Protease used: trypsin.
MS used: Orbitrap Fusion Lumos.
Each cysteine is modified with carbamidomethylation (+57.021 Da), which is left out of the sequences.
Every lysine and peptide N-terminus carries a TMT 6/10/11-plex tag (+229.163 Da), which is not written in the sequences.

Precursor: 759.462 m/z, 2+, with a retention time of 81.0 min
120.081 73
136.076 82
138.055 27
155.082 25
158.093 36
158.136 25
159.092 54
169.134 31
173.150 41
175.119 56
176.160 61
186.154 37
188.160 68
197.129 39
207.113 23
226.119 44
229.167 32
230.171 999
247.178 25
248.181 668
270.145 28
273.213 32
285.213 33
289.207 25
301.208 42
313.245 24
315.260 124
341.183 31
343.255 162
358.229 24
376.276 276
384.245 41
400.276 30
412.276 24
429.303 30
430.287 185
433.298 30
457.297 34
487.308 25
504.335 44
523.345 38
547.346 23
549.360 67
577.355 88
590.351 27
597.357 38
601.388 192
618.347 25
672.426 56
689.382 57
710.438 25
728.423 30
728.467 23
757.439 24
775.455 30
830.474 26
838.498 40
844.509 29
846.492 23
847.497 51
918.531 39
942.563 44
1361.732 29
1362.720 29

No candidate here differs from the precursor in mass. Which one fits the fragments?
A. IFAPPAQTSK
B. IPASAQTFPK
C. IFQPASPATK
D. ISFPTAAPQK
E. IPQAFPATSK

ISFPTAAPQK, listed as D. Matching the b and y ions to the spectrum gives 2 for A, 2 for B, 2 for C, 10 for D and 2 for E.

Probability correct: 99%
Peak labels: y1 376.276 | y2 504.335 | y3 601.388 | y4 672.426 | y6 844.509 | b1 343.255 | b2 430.287 | b3 577.355 | b5 775.455 | b6 846.492 | y2-NH3 487.308 | b2-H2O 412.276 | b5-H2O 757.439 | a1 315.260 | a3 549.360 | int(PTA) 270.145 | int(PTAA) 341.183 | immonium F 120.081 | cleaved tag 230.171